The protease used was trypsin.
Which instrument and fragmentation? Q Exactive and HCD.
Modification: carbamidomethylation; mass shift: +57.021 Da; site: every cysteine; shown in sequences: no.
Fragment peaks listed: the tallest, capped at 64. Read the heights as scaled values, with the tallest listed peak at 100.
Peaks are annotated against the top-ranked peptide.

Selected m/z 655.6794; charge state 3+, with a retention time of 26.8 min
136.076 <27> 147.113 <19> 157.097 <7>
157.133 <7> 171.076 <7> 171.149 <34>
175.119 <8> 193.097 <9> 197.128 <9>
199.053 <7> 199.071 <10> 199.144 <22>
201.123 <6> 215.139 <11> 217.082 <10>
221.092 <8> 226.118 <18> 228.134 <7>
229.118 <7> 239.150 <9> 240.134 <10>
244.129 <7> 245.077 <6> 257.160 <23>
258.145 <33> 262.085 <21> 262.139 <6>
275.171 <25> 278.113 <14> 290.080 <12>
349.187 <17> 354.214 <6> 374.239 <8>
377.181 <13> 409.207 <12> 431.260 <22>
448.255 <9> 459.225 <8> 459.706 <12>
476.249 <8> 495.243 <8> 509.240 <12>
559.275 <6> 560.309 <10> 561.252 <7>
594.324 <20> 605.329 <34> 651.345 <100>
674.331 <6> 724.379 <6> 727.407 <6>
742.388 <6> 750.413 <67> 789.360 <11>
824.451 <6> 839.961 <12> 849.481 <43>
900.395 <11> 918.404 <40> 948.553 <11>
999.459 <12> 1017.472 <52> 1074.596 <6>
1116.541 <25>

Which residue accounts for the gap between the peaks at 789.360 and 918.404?
Gap of 129.044 observed, consistent with residue mass 129.043 for glutamate (E).

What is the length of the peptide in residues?
Residue count: 18.

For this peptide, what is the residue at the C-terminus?
K, that is, lysine.

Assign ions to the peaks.
147.11 (y1 +K), 275.17 (y2 +Q), 374.24 (y3 +V), 431.26 (y4 +G), 594.32 (y5 +Y), 651.35 (y6 +G), 750.41 (y7 +V), 849.48 (y8 +V), 948.55 (y9 +V), 217.08 (b2 +TD), 561.25 (b5 +DKT), 674.33 (b6 +L), 789.36 (b7 +D), 918.40 (b8 +E), 459.71 (b8^2), 1017.47 (b9 +V), 509.24 (b9^2), 1116.54 (b10 +V), 257.16 (y2-H2O), 258.15 (y2-NH3), 199.07 (b2-H2O), 900.40 (b8-H2O), 999.46 (b9-H2O), 157.10 (internal VG), 171.15 (internal VV-CO), 193.10 (internal GY-CO), 197.13 (internal TL-H2O), 199.14 (internal VV), 201.12 (internal LD-CO), 215.14 (internal TL), 221.09 (internal GY), 228.13 (internal VQ), 229.12 (internal LD), 244.13 (internal DK), 245.08 (internal DE), 278.11 (internal GYG), 377.18 (internal VGYG), 136.08 (imm. Y)

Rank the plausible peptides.
TDDKTLDEVVVVGYGVQK, near certain, 99%

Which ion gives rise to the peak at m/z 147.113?
The ion y1 accounts for m/z 147.113: the last residue (K), charge 1+.